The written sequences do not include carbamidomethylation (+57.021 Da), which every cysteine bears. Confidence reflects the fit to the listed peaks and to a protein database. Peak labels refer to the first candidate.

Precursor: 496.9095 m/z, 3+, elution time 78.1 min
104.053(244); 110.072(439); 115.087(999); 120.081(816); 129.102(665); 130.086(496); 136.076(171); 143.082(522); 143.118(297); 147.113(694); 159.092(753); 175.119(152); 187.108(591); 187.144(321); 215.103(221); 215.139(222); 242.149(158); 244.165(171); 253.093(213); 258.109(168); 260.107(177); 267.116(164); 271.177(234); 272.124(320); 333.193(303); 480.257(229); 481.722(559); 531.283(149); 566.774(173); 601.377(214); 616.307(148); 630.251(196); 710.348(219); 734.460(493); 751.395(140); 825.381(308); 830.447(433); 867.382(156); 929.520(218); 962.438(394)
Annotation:
115.087,a(2)+
120.081,imm F
159.092,imm W
147.113,y(1)+
129.102,y(1)-H2O+
187.108,int(DV-CO)
481.722,y(7)++
143.082,b(2)+
130.086,y(1)-NH3+
110.072,imm H
962.438,y(7)+
272.124,int(DVG)
825.381,y(6)+
333.193,y(2)+
480.257,y(3)+
215.103,int(DV)
710.348,y(5)+
253.093,int(HD)
566.774,y(9)++
258.109,b(3)+
616.307,y(10)++
Putative peptide: AADVGIHDTEFWK
ID confidence: 99%
Mods: none
Molecular formula: C68H97N17O21
Precursor error: +1.5 ppm
Backbone bonds with an ion: 9 of 12
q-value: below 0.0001

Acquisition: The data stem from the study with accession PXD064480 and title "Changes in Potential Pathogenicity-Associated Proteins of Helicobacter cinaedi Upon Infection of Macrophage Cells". The sample was prepared from Helicobacter cinaedi CCUG 18818 = ATCC BAA-847. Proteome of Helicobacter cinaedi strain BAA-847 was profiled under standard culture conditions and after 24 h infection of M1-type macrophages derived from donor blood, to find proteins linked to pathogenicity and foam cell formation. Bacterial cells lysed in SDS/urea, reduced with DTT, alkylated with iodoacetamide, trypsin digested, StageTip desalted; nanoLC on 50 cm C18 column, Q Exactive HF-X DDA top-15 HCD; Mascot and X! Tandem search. Digestion was done with trypsin.